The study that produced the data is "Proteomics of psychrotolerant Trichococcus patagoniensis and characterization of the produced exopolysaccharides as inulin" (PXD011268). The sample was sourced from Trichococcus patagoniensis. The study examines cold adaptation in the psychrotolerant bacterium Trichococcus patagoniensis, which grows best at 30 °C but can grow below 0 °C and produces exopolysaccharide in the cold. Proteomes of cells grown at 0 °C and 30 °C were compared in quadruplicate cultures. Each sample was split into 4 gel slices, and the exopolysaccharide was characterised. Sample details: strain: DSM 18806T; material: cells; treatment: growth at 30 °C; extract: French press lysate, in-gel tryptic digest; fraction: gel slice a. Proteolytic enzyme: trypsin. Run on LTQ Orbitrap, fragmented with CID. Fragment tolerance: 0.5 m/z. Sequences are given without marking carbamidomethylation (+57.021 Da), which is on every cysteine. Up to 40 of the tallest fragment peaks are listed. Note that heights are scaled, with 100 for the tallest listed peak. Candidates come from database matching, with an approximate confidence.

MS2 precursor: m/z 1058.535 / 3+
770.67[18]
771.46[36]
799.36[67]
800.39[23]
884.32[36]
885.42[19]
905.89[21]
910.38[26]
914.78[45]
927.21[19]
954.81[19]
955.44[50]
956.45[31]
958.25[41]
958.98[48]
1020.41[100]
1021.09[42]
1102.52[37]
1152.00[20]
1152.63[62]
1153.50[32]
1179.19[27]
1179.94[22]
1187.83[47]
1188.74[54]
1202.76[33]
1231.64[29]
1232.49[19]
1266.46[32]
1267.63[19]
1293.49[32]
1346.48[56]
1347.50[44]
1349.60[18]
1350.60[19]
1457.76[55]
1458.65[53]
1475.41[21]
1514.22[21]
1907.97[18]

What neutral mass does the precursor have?
Mass (neutral) 3172.583 Da, computed as (m/z − 1.00728) × 3.

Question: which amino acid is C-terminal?
K, that is, lysine.

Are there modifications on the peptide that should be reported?
No modifications to list.

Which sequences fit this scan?
DADRLAELAFEDQCTTANPKQPLISELK (very high, 99%)

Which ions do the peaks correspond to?
m/z 799.36: y7+
m/z 1152.63: y10+
m/z 770.67: y14++
m/z 914.78: y16++
m/z 958.25: y25+++
m/z 1020.41: y27+++
m/z 771.46: b7+
m/z 884.32: b8+
m/z 955.44: b9+
m/z 1102.52: b10+
m/z 1231.64: b11+
m/z 1346.48: b12+
m/z 1907.97: b17+
m/z 954.81: b17++
m/z 1187.83: b21++
m/z 1293.49: b23++
m/z 1457.76: b26++
m/z 1514.22: b27++
m/z 1179.19: b21-H2O++
m/z 1266.46: y22++ or y11+
m/z 1349.60: b24++ or y24-H2O++
m/z 800.39: y7+ isotope
m/z 885.42: b8+ isotope
m/z 956.45: b9+ isotope
m/z 1153.50: y10+ isotope
m/z 1232.49: b11+ isotope
m/z 1347.50: b12+ isotope

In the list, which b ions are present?
b7, b8, b9, b10, b11, b12, b17, b21, b23, b26 and b27.

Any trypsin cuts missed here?
Number missed: 2, directly after R4 and K20.